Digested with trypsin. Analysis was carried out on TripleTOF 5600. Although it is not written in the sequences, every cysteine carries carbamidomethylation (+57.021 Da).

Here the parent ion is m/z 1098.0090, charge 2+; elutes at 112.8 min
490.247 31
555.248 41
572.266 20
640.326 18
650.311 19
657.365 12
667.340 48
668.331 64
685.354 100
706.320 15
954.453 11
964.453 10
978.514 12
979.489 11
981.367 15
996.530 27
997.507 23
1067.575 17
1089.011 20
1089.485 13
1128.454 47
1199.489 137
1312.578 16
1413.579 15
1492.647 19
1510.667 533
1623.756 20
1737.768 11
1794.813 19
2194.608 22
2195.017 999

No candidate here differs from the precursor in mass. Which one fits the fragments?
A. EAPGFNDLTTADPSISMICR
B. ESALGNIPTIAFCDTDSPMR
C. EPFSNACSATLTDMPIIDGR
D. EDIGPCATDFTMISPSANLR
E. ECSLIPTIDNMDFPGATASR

B
Totals of matched b and y ions: 0 for A, 15 for B, 0 for C, 1 for D and 0 for E.

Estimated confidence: almost certain, 99%
Identified fragments:
y4: 490.247
b6-NH3: 555.248
b6: 572.266
b7-H2O: 667.340
b7-NH3: 668.331
b7: 685.354
y6: 706.320
y17++: 954.453
b10-H2O: 978.514
y8: 981.367
b10: 996.530
b11: 1067.575
precursor-H2O++: 1089.011
precursor-NH3++: 1089.485
y9: 1128.454
y10: 1199.489
y11: 1312.578
y13-H2O: 1492.647
y13: 1510.667
y14: 1623.756
y15: 1737.768
y16: 1794.813
precursor: 2195.017